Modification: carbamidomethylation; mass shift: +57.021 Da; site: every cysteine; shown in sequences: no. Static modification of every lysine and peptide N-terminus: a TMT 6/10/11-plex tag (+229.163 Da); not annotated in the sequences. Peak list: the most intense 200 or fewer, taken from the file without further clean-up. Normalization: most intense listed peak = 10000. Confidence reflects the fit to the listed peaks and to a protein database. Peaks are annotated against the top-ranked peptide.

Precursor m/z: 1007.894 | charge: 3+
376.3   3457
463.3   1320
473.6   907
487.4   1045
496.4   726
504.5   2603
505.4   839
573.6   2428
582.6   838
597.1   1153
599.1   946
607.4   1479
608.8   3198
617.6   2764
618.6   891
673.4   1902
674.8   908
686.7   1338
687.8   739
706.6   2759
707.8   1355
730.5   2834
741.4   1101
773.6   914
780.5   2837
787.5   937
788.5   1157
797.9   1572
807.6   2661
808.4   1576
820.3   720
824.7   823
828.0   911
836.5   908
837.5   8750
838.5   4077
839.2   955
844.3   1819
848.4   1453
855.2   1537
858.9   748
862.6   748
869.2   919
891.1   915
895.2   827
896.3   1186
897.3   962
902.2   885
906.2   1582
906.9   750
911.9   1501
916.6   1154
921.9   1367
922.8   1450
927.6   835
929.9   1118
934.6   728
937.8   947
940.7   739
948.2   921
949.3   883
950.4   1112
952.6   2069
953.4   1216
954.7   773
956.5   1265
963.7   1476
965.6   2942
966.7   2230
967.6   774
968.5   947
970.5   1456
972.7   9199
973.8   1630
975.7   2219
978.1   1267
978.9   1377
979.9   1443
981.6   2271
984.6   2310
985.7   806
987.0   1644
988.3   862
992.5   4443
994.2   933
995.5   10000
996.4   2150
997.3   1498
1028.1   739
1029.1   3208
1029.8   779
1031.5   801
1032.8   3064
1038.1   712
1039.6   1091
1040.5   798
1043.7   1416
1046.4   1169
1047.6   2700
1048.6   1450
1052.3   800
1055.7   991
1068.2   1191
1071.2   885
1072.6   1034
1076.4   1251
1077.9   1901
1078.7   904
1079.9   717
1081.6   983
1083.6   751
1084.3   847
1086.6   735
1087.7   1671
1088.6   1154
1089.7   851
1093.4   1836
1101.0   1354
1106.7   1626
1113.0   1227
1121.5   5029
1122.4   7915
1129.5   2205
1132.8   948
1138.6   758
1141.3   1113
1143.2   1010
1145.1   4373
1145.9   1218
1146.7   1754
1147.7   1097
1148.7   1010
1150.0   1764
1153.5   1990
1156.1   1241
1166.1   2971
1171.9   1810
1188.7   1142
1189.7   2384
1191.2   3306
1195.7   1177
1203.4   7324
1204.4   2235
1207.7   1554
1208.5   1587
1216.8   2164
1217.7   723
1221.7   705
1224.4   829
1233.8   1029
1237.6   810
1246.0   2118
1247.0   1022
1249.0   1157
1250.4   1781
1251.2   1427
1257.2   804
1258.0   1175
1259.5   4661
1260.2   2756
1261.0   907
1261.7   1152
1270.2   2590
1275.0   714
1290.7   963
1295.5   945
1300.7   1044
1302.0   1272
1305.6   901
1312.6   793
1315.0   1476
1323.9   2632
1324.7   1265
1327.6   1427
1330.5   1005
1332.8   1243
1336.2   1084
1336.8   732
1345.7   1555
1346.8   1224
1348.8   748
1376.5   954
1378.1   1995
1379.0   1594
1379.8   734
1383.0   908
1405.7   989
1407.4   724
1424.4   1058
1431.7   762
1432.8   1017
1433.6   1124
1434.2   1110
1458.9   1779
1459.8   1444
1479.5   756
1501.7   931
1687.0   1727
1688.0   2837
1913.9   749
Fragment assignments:
376.3  y1
504.5  y2
505.4  y2 isotope
607.4  b3
617.6  y3
618.6  y3 isotope
673.4  b11^2+
706.6  b4
780.5  y4
787.5  b13^2+
807.6  b5
837.5  y5
838.5  y5 isotope
839.2  y12^2+
844.3  b14^2+
965.6  y6
966.7  y6 isotope
972.7  b16^2+
995.5  y15^2+
1029.1  b17^2+
1032.8  b8
1093.4  b18^2+
1121.5  b19^2+
1203.4  b20^2+
1207.7  y8
1208.5  y20^2+
1216.8  b10
1217.7  b10 isotope
1258.0  y21^2+
1259.5  b21^2+
1323.9  b22^2+
1345.7  b11
1346.8  b11 isotope
1458.9  b12
1459.8  b12 isotope
1687.0  b14
Potential peptides:
- MFVVTGPALAEIDLQELQGYLQK 0.99
Modified residues: only the fixed ones
Molecular formula: C133[13C]8H227N29[15N]2O39S
Monoisotopic mass: 3020.6662 Da
Explained intensity: 33%
Backbone bonds with an ion: 18 of 22
Taxon: Homo sapiens

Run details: Sample source (organism): Homo sapiens. The enzyme used for digestion was trypsin. The peptide ions were fragmented by CID; the mass spectrometer was Orbitrap Fusion Lumos. Fragment m/z values are accurate only to about 0.5.